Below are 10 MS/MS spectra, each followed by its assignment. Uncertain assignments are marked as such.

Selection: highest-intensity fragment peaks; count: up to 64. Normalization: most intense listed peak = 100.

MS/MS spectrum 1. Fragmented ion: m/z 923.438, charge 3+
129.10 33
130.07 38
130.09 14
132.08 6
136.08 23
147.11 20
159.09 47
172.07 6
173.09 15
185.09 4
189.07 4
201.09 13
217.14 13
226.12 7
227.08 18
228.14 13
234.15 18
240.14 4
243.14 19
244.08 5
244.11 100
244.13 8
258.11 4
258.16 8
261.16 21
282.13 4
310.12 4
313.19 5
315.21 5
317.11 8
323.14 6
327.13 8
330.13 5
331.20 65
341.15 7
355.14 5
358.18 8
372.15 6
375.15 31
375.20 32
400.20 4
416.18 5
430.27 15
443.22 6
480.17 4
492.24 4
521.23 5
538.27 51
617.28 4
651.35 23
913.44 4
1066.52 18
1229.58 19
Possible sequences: no confident match

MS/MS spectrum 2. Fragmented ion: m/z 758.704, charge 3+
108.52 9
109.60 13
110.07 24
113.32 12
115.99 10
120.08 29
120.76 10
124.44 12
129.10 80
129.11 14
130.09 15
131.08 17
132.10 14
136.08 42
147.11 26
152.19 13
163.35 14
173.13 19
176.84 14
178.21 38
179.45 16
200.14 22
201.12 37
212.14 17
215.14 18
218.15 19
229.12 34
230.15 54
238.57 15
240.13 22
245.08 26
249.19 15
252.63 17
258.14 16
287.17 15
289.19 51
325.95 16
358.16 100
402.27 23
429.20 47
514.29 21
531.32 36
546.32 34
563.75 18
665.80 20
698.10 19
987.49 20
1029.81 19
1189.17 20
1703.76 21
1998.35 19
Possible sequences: no reliable match

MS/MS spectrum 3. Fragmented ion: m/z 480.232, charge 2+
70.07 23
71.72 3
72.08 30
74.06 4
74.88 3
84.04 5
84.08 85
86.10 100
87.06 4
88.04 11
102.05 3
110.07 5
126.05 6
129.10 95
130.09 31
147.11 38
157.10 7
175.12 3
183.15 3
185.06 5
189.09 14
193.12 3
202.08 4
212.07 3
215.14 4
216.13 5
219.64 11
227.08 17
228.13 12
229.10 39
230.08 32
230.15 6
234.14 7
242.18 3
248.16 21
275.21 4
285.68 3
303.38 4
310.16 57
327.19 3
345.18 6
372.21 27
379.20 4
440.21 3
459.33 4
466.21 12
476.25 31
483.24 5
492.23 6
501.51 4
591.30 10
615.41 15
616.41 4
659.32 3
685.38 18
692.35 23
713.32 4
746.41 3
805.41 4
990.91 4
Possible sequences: no peptide assigned

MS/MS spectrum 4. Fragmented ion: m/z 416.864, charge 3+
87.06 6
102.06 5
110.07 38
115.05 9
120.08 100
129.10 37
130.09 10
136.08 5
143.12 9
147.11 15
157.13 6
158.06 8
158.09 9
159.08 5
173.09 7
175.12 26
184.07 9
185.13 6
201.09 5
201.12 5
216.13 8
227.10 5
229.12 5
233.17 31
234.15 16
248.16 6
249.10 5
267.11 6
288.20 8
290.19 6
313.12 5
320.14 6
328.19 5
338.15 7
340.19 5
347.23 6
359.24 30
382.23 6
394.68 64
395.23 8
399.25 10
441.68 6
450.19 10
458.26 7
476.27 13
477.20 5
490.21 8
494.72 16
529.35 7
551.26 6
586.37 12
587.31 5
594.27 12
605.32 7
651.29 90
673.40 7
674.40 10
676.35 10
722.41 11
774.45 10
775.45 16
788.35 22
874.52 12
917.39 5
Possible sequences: unassigned

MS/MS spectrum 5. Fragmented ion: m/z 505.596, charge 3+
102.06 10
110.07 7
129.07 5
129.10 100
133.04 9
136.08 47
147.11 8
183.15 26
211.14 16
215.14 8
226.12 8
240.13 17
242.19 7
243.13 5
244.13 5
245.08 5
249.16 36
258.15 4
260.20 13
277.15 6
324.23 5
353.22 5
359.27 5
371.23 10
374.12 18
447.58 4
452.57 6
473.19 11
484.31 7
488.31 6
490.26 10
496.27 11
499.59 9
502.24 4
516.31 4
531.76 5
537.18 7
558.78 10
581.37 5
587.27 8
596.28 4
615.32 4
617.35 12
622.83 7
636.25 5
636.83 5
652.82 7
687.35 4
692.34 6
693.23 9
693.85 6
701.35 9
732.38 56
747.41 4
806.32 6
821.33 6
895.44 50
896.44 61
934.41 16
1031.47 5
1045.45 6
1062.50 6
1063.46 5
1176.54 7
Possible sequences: none found

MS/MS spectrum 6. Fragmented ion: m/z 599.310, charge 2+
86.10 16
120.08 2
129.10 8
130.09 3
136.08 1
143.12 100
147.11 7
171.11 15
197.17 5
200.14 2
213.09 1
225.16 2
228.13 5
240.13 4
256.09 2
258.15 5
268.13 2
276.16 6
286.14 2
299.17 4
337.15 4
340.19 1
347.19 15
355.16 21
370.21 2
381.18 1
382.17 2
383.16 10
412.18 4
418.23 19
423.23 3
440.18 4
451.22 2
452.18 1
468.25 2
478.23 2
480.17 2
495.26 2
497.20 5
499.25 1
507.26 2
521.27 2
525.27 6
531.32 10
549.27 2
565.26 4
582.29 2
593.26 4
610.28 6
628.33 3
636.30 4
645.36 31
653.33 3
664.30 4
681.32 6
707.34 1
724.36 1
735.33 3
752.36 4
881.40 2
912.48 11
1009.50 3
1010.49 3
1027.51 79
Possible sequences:
#1 (+42.01)-KDKIT(+79.97)TLEK - 0.50
#2 (+42.01)-KDKITT(+79.97)LEK - 0.45
These differ only in where the modification sits.
Identified fragments, assuming the first: {"immonium L/I": 86.10, "y1-H2O": 129.10, "y1-NH3": 130.09, "a1": 143.12, "y1": 147.11, "b1": 171.11, "a2": 258.15, "b2-H2O": 268.13, "y2": 276.16, "b2": 286.14, "y7": 912.48, "y8-H2O": 1009.50, "y8-NH3": 1010.49, "y8": 1027.51}

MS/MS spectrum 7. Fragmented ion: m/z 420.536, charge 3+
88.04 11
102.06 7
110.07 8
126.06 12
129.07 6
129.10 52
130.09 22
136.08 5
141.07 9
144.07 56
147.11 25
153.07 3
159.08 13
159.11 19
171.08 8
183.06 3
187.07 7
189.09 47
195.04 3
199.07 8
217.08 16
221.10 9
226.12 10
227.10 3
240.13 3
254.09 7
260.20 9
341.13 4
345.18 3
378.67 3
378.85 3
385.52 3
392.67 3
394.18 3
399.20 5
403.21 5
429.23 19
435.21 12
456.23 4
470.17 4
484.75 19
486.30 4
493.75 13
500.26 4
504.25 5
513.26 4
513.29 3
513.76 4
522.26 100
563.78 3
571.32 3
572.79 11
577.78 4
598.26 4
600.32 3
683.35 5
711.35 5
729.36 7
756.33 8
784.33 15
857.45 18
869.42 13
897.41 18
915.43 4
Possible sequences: no peptide assigned

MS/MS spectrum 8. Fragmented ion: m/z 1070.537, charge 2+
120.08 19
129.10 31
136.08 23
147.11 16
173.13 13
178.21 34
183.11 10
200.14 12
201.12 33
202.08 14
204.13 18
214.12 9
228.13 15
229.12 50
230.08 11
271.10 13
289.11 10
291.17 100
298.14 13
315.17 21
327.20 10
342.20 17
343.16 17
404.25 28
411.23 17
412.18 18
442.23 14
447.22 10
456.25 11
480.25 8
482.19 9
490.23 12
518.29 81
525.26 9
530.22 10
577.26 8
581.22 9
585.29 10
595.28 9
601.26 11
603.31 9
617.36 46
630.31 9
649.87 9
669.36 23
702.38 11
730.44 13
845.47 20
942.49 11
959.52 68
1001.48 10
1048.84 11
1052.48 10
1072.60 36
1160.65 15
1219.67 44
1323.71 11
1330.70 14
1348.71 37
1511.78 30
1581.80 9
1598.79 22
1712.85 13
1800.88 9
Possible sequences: no reliable match

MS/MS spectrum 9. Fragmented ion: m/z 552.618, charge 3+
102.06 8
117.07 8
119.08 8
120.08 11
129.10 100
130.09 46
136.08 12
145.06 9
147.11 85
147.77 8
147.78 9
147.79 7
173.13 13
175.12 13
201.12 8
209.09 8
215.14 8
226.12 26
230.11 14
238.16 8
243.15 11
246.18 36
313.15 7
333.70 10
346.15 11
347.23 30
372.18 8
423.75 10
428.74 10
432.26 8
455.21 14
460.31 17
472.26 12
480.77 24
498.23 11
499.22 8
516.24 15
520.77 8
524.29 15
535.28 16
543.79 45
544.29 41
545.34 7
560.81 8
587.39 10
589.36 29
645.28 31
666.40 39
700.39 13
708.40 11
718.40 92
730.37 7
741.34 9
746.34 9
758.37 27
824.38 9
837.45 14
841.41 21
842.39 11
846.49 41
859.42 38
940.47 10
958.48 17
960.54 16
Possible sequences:
#1 (+42.01)-PIAY(+79.97)SRKEELISK - 0.85
#2 (+42.01)-PIAYS(+79.97)RKEELISK - 0.15
These differ only in where the modification sits.
Modifications: acetylation on the N-terminus and phosphorylation on Y4
Calculated monoisotopic mass: 1654.8331 Da
Order not fixed by the main ion series: P1-R6, I11-S12
Identified fragments, assuming the first: {"immonium E": 102.06, "y1-H2O": 129.10, "y1-NH3": 130.09, "immonium Y": 136.08, "y1": 147.11, "y3": 347.23, "internal-EEL": 372.18, "y7++": 423.75, "y4": 460.31, "y5": 589.36, "y6-H2O": 700.39, "y6": 718.40, "y7": 846.49}

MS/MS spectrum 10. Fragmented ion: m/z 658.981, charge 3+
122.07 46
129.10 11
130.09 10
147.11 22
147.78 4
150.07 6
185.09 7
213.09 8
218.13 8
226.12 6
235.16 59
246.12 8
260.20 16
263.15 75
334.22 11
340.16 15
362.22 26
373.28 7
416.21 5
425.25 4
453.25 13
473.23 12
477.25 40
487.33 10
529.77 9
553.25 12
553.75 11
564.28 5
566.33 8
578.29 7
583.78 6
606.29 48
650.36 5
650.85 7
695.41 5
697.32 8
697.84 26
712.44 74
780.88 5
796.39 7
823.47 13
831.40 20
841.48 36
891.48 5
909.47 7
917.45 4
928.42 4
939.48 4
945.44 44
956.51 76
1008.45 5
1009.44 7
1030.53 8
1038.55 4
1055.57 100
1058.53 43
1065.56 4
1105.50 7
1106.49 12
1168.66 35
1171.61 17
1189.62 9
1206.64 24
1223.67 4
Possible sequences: no confident match

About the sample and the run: The sample material stems from Borreliella burgdorferi. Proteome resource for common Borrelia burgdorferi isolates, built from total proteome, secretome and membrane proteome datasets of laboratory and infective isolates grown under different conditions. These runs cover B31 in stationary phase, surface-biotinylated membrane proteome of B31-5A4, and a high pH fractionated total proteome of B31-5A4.